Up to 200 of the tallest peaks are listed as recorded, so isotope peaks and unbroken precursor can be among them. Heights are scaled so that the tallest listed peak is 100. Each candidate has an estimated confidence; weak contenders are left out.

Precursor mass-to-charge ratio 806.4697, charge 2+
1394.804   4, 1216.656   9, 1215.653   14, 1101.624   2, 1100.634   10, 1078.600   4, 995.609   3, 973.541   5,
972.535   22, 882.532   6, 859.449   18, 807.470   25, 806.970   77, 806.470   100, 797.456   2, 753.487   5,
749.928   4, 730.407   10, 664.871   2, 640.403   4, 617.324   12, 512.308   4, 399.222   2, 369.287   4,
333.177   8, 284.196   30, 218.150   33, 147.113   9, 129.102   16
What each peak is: 147.11 -> y1+, 218.15 -> y2+, 333.18 -> y3+, 617.32 -> y6+, 730.41 -> y7+, 859.45 -> y8+, 972.54 -> y9+, 1100.63 -> y10+, 1215.65 -> y11+, 664.87 -> y12++, 749.93 -> y14++, 284.20 -> b3+, 512.31 -> b5+, 640.40 -> b6+, 753.49 -> b7+, 882.53 -> b8+, 995.61 -> b9+, 1394.80 -> b13+, 129.10 -> y1-H2O+, 797.46 -> precursor-H2O++, 806.47 -> precursor++, 399.22 -> int. GLLD, 806.97 -> precursor++ isotope, 807.47 -> precursor++ 2nd isotope, 973.54 -> y9+ isotope, 1216.66 -> y11+ isotope
Peptide: LGLLDKLELGNLDAK - 0.99
PTMs: none
Calculated mass: 1610.9243 Da
Matched intensity: 98%
Bond coverage: 11 of 14
Observed mass: 1610.925 Da

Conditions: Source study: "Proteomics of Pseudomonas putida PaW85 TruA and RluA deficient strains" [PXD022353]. Species of origin: Pseudomonas putida KT2440. Conditions of this sample: strain: PaW85 (KT2440 isogenic); material: whole cells; genotype: truA deletion; medium: M9 glucose + casamino acids; time: mid-log phase. The protease here was trypsin. Spectra from LTQ Orbitrap XL.